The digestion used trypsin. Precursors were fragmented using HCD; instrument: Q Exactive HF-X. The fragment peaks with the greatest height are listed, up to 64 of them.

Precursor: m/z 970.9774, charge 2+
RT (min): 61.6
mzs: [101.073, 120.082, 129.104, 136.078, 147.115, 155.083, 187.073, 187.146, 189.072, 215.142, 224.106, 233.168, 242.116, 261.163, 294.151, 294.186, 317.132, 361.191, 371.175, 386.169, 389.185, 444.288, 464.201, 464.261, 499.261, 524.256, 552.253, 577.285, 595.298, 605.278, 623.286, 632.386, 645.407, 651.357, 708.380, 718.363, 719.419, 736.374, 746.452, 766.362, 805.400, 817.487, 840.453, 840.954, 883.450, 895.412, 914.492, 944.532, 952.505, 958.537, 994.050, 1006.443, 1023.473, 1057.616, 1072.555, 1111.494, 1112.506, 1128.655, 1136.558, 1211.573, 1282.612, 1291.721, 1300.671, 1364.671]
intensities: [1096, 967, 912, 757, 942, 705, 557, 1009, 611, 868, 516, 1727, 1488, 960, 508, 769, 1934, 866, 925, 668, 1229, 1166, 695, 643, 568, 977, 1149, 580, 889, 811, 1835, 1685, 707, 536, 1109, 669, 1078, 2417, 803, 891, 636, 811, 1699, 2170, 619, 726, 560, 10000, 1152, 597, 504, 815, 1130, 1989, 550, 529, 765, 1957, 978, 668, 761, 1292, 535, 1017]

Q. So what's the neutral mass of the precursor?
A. (m/z − 1.00728) × 2 = 1939.940 Da.

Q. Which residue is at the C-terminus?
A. That is lysine (K).

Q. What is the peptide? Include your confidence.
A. GMQFLDLIQEGNMGLM[Oxidation]K
Conf.: confident

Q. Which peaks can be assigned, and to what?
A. 317.132 = b3, 1023.473 = y9, 101.073 = immonium Q, 1364.671 = y12, 1136.558 = y10, 120.082 = immonium F, 147.115 = y1, 129.104 = y1-H2O, 766.362 = y7, 595.298 = y5, 1006.443 = y9-NH3, 895.412 = y8, 464.201 = b4, 464.261 = y4, 805.400 = b7, 189.072 = b2, 577.285 = b5, 1072.555 = y10-CH4SO, 1300.671 = y12-CH4SO, 294.151 = y2
Another precursor seems to contribute: IFPGSFYALPQSPQLFK/2 at m/z 970.53, with 261.163 = b2, 294.186 = y2, 632.386 = y5, 719.419 = y6, 883.450 = b8, 944.532 = y8, 1057.616 = y9, 1128.655 = y10, 1291.721 = y11